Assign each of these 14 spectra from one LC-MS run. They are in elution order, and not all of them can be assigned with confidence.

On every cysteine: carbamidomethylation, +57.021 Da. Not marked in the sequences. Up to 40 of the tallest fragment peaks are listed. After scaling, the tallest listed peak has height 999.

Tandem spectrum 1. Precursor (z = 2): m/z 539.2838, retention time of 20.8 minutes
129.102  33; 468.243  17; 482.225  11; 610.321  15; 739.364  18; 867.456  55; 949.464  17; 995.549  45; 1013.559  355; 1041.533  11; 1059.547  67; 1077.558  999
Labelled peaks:
129.102  y1-H2O
468.243  b4
482.225  y4
610.321  y5
739.364  y6
867.456  y7
1077.558  p
Match: (pyro)-QVKEKSTM(ox)K, probable
Molecular formula: C45H80N12O16S | Protein: 1-phosphatidylinositol 3-phosphate 5-kinase (PIKFYVE, Q9Y2I7) | Stretches of unproven order: Q1-V2, S6-K9

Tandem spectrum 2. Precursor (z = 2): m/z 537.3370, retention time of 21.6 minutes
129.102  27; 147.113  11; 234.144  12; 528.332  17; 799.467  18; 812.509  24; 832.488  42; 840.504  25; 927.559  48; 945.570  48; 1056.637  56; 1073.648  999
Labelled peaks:
129.102  y1-H2O
147.113  y1
528.332  p-H2O++
799.467  b7
832.488  y7
927.559  b8
945.570  y8
Match: KLSKDNLKK, probable
Molecular formula: C47H88N14O14 | Protein: U3 small nucleolar RNA-associated protein 18 homolog (UTP18, Q9Y5J1) | Stretches of unproven order: S3-L7

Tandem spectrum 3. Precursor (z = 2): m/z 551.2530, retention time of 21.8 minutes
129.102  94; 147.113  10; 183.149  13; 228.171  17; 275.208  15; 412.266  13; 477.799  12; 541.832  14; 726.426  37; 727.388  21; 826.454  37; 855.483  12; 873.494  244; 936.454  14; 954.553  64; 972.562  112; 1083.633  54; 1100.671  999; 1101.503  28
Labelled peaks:
936.454  b8
1101.503  p
Match: SPRHEVTEM(ox), uncertain

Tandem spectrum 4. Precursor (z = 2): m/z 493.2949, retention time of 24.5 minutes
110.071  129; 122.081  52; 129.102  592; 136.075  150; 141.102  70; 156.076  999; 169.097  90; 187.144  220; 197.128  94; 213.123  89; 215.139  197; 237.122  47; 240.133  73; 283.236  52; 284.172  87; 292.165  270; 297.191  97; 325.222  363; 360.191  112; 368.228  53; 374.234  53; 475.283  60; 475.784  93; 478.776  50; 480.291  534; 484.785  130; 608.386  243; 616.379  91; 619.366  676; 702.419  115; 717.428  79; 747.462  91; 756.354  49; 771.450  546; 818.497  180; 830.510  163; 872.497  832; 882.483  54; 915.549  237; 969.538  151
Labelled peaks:
110.071  H immonium
136.075  Y immonium
156.076  y1
187.144  a2
197.128  b2-H2O
215.139  b2
284.172  y2
292.165  YK internal
325.222  KPV internal
360.191  b3-H2O
480.291  y4
484.785  p-NH3++
608.386  y5
702.419  b6
771.450  y6
830.510  b7
872.497  y7
Match: ITYKPVKH, secure
Molecular formula: C47H76N12O11 | Protein: Small ribosomal subunit protein uS19 (RPS15, P62841) | Stretches of unproven order: P5-V6
Likely interfering peptide: APAKPPRHL/2 at m/z 493.80, with b2 169.097, b3 240.133, b4 368.228, y5 619.366, y6 747.462, y7 818.497, y8 915.549

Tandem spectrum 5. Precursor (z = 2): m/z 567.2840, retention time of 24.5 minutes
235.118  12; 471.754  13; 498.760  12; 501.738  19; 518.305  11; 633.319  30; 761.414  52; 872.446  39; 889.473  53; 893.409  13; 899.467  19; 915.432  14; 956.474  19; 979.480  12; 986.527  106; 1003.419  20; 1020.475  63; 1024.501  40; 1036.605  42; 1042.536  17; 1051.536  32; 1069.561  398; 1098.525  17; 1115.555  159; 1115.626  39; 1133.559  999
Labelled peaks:
501.738  b8++
633.319  y5
761.414  y6
872.446  y7-NH3
889.473  y7
915.432  b7
986.527  y8
1133.559  p
Match: M(ox)PQKERESI, probable
Molecular formula: C46H80N14O17S | Protein: Eukaryotic initiation factor 4A-III (EIF4A3, P38919) | Stretches of unproven order: E5-E7

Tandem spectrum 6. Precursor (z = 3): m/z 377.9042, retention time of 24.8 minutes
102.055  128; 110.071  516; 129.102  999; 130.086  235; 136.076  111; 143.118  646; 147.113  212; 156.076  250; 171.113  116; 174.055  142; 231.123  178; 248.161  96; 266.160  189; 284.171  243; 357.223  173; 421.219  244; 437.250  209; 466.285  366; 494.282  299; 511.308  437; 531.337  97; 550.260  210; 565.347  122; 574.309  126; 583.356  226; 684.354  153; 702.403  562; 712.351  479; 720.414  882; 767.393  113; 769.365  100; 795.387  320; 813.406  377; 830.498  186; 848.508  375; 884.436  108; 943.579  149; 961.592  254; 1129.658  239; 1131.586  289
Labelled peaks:
110.071  H immonium
129.102  y1-H2O
130.086  y1-NH3
143.118  a2
147.113  y1
171.113  b2
266.160  y2-H2O
284.171  y2
437.250  HSLV internal
531.337  b5-H2O
565.347  y5-H2O
583.356  y5
702.403  y6-H2O
720.414  y6
830.498  y7-H2O
848.508  y7
943.579  y8-H2O
961.592  y8
Match: AVIKHSLVHK, secure
Molecular formula: C52H90N16O12 | Protein: Pumilio homolog 3 (PUM3, Q15397) | Stretches of unproven order: A1-V2, S6-V8

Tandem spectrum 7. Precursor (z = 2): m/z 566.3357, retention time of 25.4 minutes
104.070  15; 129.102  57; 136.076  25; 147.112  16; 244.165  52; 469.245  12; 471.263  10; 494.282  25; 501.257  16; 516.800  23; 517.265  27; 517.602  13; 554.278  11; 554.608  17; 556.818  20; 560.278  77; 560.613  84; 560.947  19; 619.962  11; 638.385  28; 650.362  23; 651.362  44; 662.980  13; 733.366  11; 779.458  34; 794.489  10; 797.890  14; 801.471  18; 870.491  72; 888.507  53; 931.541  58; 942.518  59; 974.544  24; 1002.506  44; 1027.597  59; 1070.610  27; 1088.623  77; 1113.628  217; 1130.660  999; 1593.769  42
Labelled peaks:
129.102  y1-H2O
147.112  y1
244.165  y2
494.282  b4
516.800  y9++
638.385  y6
794.489  y7
801.471  b7
870.491  b8-H2O
888.507  b8
931.541  y8
Match: VTHRPPLSPK, probable
Molecular formula: C51H86N16O13 | Protein: Ribonucleoprotein PTB-binding 1 (RAVER1, Q8IY67) | Stretches of unproven order: P5-L7

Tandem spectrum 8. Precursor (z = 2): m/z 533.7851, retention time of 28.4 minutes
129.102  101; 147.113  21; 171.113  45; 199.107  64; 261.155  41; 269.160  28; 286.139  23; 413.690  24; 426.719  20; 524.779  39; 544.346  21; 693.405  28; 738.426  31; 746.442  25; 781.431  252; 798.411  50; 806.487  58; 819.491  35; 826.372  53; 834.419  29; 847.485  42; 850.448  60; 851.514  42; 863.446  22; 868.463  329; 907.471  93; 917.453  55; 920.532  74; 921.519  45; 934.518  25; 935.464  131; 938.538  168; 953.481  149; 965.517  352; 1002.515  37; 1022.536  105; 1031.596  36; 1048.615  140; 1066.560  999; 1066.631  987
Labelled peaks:
171.113  a2
199.107  b2
269.160  y2
286.139  b3
524.779  p-H2O++
781.431  y7
798.411  b8
850.448  y8-H2O
868.463  y8
907.471  a9
917.453  b9-H2O
935.464  b9
965.517  y9
1066.560  p
Match: TPSPARSTHL, secure
Molecular formula: C45H75N15O15 | Protein: Splicing factor ESS-2 homolog (ESS2, Q96DF8) | Stretches of unproven order: P4-T8
Likely interfering peptide: KSLGHGLINK/2 at m/z 533.82, with y1 147.113, y2 261.155, y5 544.346, b7 693.405, y7 738.426, b8 806.487, y8 851.514, b9 920.532, y9 938.538

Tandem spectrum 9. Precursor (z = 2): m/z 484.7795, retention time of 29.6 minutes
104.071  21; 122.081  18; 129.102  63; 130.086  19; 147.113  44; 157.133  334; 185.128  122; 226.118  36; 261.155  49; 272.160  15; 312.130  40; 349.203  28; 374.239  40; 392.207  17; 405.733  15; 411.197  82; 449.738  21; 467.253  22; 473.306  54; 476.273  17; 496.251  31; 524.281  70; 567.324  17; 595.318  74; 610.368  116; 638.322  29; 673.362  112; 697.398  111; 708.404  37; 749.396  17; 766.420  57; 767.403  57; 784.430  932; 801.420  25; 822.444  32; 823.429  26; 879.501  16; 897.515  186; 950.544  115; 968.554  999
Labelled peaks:
129.102  y1-H2O
130.086  y1-NH3
147.113  y1
157.133  a2
185.128  b2
261.155  y2
272.160  b3
312.130  SSH internal
349.203  y6++
374.239  y3
411.197  SSHV internal
473.306  y4
496.251  b5
567.324  a6
595.318  b6
610.368  y5
697.398  y6
708.404  b7
766.420  y7-H2O
767.403  y7-NH3
784.430  y7
822.444  b8
879.501  y8-H2O
897.515  y8
968.554  p
Match: ALSSHVLNK, secure
Molecular formula: C42H73N13O13 | Protein: DNA polymerase zeta catalytic subunit (REV3L, O60673) | Stretches of unproven order: none

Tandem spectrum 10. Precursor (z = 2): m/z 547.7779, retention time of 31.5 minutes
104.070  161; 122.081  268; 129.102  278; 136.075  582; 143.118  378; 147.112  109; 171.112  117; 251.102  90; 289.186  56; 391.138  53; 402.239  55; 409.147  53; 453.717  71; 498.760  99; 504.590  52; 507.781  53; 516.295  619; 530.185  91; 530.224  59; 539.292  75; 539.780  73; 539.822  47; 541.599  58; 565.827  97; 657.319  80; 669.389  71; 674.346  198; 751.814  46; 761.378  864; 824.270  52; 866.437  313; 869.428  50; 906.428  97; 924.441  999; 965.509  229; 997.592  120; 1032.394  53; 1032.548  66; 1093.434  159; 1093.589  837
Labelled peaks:
129.102  y1-H2O
136.075  Y immonium
143.118  a2
147.112  y1
171.112  b2
251.102  YS internal
289.186  y3
453.717  y8-H2O++
657.319  y6-NH3
674.346  y6
761.378  y7
906.428  y8-H2O
924.441  y8
Match: GLYSQEQAAK, secure
Molecular formula: C47H75N13O17 | Protein: Guanine nucleotide-binding protein-like 3-like protein (GNL3L, Q9NVN8) | Stretches of unproven order: G1-L2, Q5-Q7

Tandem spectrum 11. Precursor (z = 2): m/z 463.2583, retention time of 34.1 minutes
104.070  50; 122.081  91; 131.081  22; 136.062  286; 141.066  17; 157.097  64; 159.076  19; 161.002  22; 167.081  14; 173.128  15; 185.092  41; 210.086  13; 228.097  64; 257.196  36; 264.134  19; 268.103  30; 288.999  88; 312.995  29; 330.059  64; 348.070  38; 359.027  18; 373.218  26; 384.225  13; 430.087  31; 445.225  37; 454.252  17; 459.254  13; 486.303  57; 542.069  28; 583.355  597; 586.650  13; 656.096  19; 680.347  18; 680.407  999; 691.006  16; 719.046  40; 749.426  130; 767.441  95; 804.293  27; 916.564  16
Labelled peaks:
131.081  a2
141.066  b2-H2O
157.097  SP-CO internal
159.076  b2
167.081  SP-H2O internal
185.092  SP internal
228.097  b3-H2O
373.218  y3
384.225  y7++
454.252  p-H2O++
486.303  y4
583.355  y5
680.407  y6
749.426  y7-H2O
767.441  y7
Match: GTSPPLTPR, secure
Molecular formula: C40H68N12O13 | Protein: Zinc finger protein 48 (ZNF48, Q96MX3) | Stretches of unproven order: G1-T2, T7-R9

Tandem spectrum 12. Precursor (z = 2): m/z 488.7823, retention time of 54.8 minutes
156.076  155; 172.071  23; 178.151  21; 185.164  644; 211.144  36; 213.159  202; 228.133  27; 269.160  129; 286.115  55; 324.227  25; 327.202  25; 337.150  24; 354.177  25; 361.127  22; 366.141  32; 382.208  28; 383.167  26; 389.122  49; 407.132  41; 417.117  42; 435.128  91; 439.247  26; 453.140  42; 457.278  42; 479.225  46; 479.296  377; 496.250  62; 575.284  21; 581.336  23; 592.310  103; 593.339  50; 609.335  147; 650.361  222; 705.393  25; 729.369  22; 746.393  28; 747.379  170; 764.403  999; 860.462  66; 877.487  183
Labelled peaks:
156.076  y1
172.071  NG internal
185.164  a2
211.144  PL internal
213.159  b2
228.133  LN internal
269.160  y2
286.115  NGN internal
324.227  PLL internal
327.202  b3
382.208  GNPL internal
383.167  NGNP internal
439.247  y8++
479.296  y4
593.339  y5
650.361  y6
747.379  y7-NH3
764.403  y7
860.462  y8-NH3
877.487  y8
Match: VLNGNPLLH, secure
Molecular formula: C44H73N13O12 | Protein: Protein flightless-1 homolog (FLII, Q13045) | Stretches of unproven order: P6-L7

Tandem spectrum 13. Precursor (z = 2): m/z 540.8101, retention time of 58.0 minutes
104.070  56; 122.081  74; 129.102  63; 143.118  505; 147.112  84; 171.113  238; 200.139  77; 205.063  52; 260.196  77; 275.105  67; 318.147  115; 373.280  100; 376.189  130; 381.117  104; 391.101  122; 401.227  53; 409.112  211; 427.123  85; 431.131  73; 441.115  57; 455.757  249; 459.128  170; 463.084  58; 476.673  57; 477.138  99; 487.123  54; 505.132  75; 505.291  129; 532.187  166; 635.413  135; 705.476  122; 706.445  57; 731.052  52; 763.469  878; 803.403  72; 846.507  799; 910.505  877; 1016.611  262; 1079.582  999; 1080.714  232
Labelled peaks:
129.102  y1-H2O
143.118  a2
147.112  y1
171.113  b2
205.063  M(ox)G internal
260.196  y2
318.147  b3
373.280  y3
455.757  y8++
505.291  y9++
635.413  y5
706.445  y6
763.469  y7
803.403  b8-H2O
846.507  y8-CH4SO
910.505  y8
Match: AVM(ox)GAYVLLK, secure
Molecular formula: C50H85N11O13S | Protein: Signal peptidase complex catalytic subunit SEC11C (SEC11C, Q9BY50) | Stretches of unproven order: Y6-V7

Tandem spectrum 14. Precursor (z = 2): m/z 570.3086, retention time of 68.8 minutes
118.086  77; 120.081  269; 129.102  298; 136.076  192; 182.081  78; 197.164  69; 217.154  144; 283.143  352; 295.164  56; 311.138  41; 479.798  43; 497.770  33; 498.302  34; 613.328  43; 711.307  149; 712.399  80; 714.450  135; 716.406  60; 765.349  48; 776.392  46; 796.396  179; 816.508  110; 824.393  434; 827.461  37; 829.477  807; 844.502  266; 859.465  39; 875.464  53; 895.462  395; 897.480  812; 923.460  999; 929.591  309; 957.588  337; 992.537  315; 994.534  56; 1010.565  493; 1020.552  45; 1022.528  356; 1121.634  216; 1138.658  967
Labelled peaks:
118.086  y1
120.081  F immonium
136.076  Y immonium
217.154  y2
283.143  a2
311.138  b2
498.302  ERIV internal
711.307  b5
714.450  y6
796.396  a6
824.393  b6
829.477  y7
895.462  a7
923.460  b7
992.537  y8
994.534  a8
1022.528  b8
Match: FYDERIVVV, secure
Molecular formula: C54H82N12O15 | Protein: Disco-interacting protein 2 homolog B (DIP2B, Q9P265) | Stretches of unproven order: E4-R5
Likely interfering peptide: KIADRFLLY/2 at m/z 569.83, with y1 182.081, y2 295.164, b7 844.502, y7 897.480, b8 957.588, y8 1010.565

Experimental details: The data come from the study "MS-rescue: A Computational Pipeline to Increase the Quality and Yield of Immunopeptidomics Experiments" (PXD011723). The biological source of the sample is Homo sapiens. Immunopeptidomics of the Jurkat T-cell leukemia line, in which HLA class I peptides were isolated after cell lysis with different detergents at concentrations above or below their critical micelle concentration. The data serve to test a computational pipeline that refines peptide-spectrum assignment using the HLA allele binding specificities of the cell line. Sample conditions: strain: Jurkat; material: cells; health: T-cell acute lymphoblastic leukemia; treatment: lysis with sodium deoxycholate; dose: 0.25% (w/v); extract: HLA class I immunoprecipitation (W6/32); fraction: pooled odd fractions. No protease was used to prepare these peptides. Spectra were acquired on Orbitrap Fusion Lumos.